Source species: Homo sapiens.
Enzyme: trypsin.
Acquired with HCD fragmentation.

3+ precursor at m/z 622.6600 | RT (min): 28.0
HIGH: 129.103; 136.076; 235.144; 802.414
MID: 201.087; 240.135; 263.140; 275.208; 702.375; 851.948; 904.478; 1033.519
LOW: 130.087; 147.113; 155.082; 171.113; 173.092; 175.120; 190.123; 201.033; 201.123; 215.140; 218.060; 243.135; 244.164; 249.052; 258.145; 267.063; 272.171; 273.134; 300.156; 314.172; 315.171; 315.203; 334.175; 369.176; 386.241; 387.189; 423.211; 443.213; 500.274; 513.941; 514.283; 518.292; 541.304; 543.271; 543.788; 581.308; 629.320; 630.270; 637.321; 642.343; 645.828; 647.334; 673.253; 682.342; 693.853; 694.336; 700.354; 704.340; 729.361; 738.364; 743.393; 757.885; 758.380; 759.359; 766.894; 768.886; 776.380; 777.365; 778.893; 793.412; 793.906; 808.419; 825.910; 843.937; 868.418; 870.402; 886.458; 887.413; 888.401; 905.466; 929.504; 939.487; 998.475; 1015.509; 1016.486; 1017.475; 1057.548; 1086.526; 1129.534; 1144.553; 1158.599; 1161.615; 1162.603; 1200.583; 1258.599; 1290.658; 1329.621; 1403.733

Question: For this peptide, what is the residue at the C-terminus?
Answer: K = lysine.

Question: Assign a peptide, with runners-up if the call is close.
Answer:
#1 YVAEIEKEKEENEKK: 99%

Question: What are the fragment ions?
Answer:
* 129.10 = y1-H2O
* 130.09 = y1-NH3
* 136.08 = imm(Y)
* 147.11 = y1
* 171.11 = internal VA
* 173.09 = internal AE-CO
* 201.09 = internal AE
* 215.14 = internal EI-CO
* 235.14 = a2
* 240.14 = internal EK-H2O
* 243.14 = internal EI
* 258.15 = internal EK
* 263.14 = b2
* 275.21 = y2
* 300.16 = internal VAE
* 314.17 = internal AEI
* 315.17 = y5-H2O^2+
* 334.18 = b3
* 369.18 = internal EKE-H2O
* 386.24 = y3-H2O
* 387.19 = internal EKE
* 443.21 = internal AEIE
* 500.27 = internal EIEK
* 518.29 = y4
* 581.31 = y9^2+
* 629.32 = y5-H2O
* 637.32 = y10-NH3^2+
* 645.83 = y10^2+
* 647.33 = y5
* 693.85 = y11-NH3^2+
* 702.38 = y11^2+
* 757.89 = y12-H2O^2+
* 759.36 = y6-NH3
* 766.89 = y12^2+
* 776.38 = y6
* 793.41 = y13-H2O^2+
* 793.91 = y13-NH3^2+
* 802.41 = y13^2+
* 851.95 = y14^2+
* 886.46 = y7-H2O
* 904.48 = y7
* 1015.51 = y8-H2O
* 1016.49 = y8-NH3
* 1033.52 = y8
* 1161.62 = y9
* 1290.66 = y10
* 1403.73 = y11

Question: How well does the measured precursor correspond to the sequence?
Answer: Calculated m/z 622.6546 implies an error of +8.8 ppm.